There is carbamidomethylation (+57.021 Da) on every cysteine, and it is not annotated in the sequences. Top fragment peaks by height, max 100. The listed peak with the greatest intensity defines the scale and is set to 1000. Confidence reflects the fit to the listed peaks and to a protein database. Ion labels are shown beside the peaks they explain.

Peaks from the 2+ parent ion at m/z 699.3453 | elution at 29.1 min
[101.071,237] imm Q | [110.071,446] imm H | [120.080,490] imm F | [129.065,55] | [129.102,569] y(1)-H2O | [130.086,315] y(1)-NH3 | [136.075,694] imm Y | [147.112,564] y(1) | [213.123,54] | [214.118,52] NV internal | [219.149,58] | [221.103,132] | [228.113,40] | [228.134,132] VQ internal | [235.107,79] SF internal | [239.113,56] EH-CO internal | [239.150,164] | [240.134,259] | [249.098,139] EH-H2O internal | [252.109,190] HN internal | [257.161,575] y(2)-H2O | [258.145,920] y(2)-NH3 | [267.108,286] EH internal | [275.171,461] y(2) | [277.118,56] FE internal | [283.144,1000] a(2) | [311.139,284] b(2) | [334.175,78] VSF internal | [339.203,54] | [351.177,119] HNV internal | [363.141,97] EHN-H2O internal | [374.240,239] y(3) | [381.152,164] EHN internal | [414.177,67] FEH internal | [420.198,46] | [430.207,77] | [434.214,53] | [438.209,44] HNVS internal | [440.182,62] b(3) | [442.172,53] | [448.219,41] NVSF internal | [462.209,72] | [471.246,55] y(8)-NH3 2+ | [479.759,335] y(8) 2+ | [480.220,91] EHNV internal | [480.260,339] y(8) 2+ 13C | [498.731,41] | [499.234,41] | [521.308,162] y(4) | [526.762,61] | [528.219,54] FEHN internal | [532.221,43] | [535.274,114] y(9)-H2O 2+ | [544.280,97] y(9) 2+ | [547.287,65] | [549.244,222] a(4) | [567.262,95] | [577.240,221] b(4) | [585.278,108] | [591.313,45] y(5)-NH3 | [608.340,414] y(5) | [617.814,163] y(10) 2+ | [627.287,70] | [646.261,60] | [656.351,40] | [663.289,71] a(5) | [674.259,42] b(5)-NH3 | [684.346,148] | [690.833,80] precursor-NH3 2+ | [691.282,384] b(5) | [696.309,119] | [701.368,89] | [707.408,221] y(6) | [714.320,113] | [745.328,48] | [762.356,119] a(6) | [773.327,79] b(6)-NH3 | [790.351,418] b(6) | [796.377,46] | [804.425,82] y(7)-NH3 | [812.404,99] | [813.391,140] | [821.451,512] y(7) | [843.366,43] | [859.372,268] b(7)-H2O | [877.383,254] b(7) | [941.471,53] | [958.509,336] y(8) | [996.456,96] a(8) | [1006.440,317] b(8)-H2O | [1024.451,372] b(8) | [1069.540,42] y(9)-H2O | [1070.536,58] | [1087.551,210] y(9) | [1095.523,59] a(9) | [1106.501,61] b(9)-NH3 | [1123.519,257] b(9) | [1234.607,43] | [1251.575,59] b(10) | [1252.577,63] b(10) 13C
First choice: YFEHNVSFVQK
How sure: very high
Other possibilities: nothing close
Modified residues: none; Precursor error: -1.1 ppm; Intensity explained: 85%; Bonds covered: 10 of 10; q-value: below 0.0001; Order taken from the database: none

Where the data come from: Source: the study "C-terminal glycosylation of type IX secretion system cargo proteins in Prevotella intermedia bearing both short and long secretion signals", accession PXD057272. The sample was obtained from Prevotella intermedia ATCC 25611 = DSM 20706. The sample: strain: ATCC 25611; medium: brain-heart infusion and tryptic soy broth with hemin, vitamin K and cysteine; time: 24 h growth. Digestion was done with trypsin. MS used: Orbitrap Fusion Lumos.